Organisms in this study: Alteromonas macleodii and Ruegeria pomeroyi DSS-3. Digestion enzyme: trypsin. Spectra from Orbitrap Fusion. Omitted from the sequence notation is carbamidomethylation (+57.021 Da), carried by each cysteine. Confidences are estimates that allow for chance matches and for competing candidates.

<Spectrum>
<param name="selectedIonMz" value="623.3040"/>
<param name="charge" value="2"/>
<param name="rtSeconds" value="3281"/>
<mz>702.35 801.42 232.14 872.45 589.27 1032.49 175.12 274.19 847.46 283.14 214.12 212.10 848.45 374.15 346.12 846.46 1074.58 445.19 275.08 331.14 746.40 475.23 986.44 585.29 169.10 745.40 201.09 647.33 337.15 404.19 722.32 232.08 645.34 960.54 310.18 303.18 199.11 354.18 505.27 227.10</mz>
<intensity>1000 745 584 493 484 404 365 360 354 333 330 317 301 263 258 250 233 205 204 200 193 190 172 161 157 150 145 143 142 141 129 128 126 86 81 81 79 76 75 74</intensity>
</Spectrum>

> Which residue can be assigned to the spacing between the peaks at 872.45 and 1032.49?
A residue mass of 160.03, that of cysteine (C) with carbamidomethylation, matches the observed gap of 160.04.

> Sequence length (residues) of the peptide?
Residues: 12.

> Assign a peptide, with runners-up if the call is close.
VNCAVLNAGDGR, 99%

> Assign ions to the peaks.
175.12 y1, 214.12 b2, 232.08 internal-CA, 232.14 y2, 275.08 internal-NC, 331.14 internal-CAV, 346.12 internal-NCA, 374.15 b3, 404.19 y4, 445.19 b4, 475.23 y5, 589.27 y6, 702.35 y7, 801.42 y8, 872.45 y9, 1032.49 y10

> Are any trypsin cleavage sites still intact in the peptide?
Missed sites: 0.